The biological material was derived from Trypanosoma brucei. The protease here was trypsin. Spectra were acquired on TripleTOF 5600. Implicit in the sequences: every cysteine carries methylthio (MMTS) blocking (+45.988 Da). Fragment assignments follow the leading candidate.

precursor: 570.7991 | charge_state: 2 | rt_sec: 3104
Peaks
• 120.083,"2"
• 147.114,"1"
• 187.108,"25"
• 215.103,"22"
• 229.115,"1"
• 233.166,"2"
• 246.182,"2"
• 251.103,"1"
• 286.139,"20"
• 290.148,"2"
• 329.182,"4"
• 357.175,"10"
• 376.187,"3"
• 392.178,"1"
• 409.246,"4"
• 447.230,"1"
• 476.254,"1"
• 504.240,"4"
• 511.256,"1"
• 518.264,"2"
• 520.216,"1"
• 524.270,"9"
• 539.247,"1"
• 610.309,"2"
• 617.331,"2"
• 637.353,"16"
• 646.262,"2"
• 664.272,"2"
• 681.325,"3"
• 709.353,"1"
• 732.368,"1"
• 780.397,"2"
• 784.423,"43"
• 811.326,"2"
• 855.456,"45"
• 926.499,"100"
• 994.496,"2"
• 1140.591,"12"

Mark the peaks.
147.114	y1
246.182	y2
409.246	y3
524.270	y4
637.353	y5
784.423	y6
855.456	y7
926.499	y8
215.103	b2
286.139	b3
357.175	b4
504.240	b5
617.331	b6
732.368	b7
994.496	b9
187.108	a2
329.182	a4
476.254	a5
1140.591	precursor
229.115	int. LD
290.148	int. AAF
376.187	int. FLD
392.178	int. LDY
447.230	int. AFLD
539.247	int. FLDY
120.083	F immonium

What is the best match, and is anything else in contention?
{"DVAAFLDYVK": "near certain, 99%"}